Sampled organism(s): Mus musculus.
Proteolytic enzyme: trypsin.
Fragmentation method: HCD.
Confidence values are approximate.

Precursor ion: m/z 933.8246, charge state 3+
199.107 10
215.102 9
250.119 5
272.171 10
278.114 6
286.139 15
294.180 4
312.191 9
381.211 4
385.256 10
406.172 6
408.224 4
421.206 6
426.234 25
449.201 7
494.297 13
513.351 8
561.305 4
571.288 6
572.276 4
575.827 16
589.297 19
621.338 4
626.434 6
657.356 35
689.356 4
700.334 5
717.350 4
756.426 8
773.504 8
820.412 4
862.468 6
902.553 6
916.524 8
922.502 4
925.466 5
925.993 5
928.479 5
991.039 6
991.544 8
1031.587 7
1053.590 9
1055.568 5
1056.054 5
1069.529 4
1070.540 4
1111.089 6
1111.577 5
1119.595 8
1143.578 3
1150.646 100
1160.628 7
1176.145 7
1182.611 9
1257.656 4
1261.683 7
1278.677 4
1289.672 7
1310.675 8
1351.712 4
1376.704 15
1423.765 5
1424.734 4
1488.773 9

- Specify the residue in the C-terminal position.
  The residue is arginine (R).

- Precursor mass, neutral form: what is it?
  By the relation M = (m/z − 1.00728) × 3, M is 2798.452 Da.

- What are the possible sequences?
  {"VDAYIQEHLLQISEEEEFLKLPR": "99%"}

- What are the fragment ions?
  * 272.171 = y2
* 385.256 = y3
* 513.351 = y4
* 626.434 = y5
* 773.504 = y6
* 902.553 = y7
* 1031.587 = y8
* 1160.628 = y9
* 1289.672 = y10
* 1376.704 = y11
* 922.502 = y15++
* 991.039 = y16++
* 1055.568 = y17++
* 1119.595 = y18++
* 1176.145 = y19++
* 1257.656 = y20++
* 215.102 = b2
* 286.139 = b3
* 449.201 = b4
* 1069.529 = b9
* 1182.611 = b10
* 1310.675 = b11
* 1423.765 = b12
* 820.412 = b14++
* 1111.089 = y18-NH3++
* 421.206 = a4
* 991.544 = y16++ iso1
* 1070.540 = b9 iso1

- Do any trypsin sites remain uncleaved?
  1: after K20.

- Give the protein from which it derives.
  Influenza virus NS1A-binding protein homolog (Ivns1abp, Q920Q8), residues 153 to 175.

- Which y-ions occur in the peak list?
  y2, y3, y4, y5, y6, y7, y8, y9, y10, y11, y15, y16, y17, y18, y19 and y20.